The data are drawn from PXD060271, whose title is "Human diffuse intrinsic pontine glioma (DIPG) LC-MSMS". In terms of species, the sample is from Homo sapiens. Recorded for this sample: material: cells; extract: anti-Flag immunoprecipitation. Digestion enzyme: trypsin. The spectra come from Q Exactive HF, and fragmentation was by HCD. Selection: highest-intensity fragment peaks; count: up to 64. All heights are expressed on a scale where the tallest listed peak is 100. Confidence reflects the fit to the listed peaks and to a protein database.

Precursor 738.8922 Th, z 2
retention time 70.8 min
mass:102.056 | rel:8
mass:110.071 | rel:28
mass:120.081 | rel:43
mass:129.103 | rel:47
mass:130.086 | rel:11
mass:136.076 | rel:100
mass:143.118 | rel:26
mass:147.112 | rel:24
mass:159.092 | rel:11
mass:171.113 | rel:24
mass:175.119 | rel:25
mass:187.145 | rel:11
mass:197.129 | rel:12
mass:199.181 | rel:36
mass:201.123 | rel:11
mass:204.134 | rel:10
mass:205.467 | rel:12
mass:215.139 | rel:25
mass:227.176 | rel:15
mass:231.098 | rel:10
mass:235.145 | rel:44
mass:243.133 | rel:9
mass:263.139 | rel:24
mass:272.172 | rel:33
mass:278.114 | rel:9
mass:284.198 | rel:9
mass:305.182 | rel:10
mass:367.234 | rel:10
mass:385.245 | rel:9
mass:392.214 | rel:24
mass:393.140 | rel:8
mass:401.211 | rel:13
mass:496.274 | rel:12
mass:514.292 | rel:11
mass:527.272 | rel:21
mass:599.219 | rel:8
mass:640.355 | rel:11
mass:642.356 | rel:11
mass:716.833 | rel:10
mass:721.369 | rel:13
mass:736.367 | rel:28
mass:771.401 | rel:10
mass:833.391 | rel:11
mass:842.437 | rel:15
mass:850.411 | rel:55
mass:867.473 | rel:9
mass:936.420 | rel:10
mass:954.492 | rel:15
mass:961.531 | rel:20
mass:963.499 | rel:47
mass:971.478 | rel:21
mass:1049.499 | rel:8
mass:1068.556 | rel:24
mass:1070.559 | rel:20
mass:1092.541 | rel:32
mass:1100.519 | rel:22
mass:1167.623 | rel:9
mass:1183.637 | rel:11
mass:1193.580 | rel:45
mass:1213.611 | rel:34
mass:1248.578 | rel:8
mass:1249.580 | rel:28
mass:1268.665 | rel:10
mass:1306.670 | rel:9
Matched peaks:
mz,ion
102.056,E immonium
129.103,y1-H2O
130.086,y1-NH3
143.118,a2
147.112,y1
171.113,b2
204.134,y2
284.198,b3
305.182,y3
367.234,b4-H2O
385.245,b4
392.214,y4
496.274,b5-H2O
514.292,b5
736.367,y7
833.391,y8-NH3
850.411,y8
963.499,y9
1068.556,b10-NH3
1092.541,y10
1193.580,y11
1306.670,y12
Rank 1: GIITEINGC(pam)ISTGK [moderate, 70%] or another sequence or form [very weak, 30%]